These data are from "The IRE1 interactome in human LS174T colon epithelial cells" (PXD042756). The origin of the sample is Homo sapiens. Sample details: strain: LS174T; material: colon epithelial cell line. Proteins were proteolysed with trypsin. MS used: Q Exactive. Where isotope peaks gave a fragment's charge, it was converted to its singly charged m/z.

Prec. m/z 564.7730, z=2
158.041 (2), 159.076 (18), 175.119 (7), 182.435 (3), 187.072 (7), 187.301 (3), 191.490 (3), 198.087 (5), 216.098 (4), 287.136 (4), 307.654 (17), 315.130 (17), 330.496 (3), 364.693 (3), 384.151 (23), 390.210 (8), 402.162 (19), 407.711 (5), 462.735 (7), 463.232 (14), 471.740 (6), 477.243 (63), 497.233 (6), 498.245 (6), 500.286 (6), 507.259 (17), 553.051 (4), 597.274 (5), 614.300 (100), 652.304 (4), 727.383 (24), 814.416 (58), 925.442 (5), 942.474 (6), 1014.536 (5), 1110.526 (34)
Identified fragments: 175.119 y1 +R, 390.210 y4 +GAS, 477.243 y5 +S, 614.300 y6 +H, 307.654 y6++, 727.383 y7 +L, 814.416 y8 +S, 407.711 y8++, 942.474 y9 +Q, 471.740 y9++, 507.259 y10++ +A, 187.072 b2 +DA, 315.130 b3 +Q, 402.162 b4 +S, 652.304 b6 +LH, 597.274 y6-NH3, 925.442 y9-NH3, 462.735 y9-H2O++, 463.232 y9-NH3++, 384.151 b4-H2O, 497.233 b5-H2O, 159.076 a2, 287.136 a3, 198.087 internal-QS-H2O, 216.098 internal-QS
Possible peptides:
1. DAQSLHSGASR | 0.99
Precursor mass error: -0.4 ppm
Share of listed intensity explained: 86%
Backbone bonds with an ion: 8 of 10
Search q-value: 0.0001
Species: Homo sapiens
Measured neutral mass: 1127.531 Da
Peptide ends: one end was not made by the enzyme
Residues whose order the peaks leave open: G8-S10